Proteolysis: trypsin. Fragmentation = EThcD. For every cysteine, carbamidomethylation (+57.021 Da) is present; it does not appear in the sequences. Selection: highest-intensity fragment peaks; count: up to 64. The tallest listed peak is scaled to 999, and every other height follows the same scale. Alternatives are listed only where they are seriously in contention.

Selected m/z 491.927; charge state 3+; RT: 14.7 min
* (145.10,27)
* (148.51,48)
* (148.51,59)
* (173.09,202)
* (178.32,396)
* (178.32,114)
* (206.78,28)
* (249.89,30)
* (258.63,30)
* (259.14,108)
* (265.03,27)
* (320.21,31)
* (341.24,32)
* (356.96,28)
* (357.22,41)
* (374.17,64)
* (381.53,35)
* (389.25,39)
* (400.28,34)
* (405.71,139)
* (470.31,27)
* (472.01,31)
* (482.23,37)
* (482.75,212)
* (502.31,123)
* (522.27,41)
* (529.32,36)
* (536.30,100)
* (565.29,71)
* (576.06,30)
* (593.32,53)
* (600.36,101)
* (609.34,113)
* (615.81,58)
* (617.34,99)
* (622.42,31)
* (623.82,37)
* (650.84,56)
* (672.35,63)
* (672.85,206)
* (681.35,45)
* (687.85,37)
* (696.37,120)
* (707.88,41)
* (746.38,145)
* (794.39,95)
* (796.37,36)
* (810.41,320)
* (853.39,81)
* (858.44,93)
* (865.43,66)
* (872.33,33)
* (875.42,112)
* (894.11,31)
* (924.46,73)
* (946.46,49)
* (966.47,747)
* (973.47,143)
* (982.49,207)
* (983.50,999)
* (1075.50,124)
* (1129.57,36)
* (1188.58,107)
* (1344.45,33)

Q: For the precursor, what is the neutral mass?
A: By the relation M = (m/z − 1.00728) × 3, M is 1472.759 Da.

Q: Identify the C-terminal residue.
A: It is lysine (K).

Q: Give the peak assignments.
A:
m/z 672.85: c11++
m/z 746.38: c6
m/z 973.47: z8
m/z 1075.50: c9
m/z 502.31: c4
m/z 875.42: c7
m/z 1188.58: c10
m/z 600.36: z5
m/z 617.34: c5
m/z 858.44: z7
m/z 565.29: z9++
m/z 672.35: z11++
m/z 615.81: z10++
m/z 946.46: c8
m/z 623.82: y10++
m/z 529.32: z4
m/z 1129.57: z9
m/z 400.28: z3

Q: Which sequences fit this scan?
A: NLTRDEEAELRK
Conf.: 99%
Next best: none found
Apparently also in the isolation window: TANSGYLTR (2+, m/z 491.75): b2 173.09, b4 374.17, y3 389.25, y5 609.34, y6 696.37, y7 810.41